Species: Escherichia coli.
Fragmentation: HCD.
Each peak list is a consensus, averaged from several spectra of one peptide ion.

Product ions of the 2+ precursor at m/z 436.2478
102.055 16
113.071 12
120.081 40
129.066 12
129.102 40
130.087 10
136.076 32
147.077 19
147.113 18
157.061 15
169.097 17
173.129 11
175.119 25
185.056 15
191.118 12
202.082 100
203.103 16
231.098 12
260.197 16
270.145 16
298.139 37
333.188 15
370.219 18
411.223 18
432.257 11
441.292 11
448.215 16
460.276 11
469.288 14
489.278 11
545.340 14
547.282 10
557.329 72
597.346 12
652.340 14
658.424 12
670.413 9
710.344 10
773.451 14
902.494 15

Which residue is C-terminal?
Lysine, symbol K.

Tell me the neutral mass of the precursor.
870.481 Da, from (m/z − 1.00728) × 2.

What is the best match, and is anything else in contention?
NSIPALEK, probability 0.98

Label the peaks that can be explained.
b2 202.082 | y5 557.329 | y1-H2O 129.102 | b3-NH3 298.139 | y1 147.113 | y7-H2O^2 370.219 | internal-PALE 411.223 | Imm-E 102.055 | b2-NH3 185.056 | y4 460.276 | y1-NH3 130.087 | y6 670.413

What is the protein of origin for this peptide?
Uncharacterized protein YggM (yggM, P46142), residues 164 to 171.

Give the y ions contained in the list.
y1, y4, y5 and y6.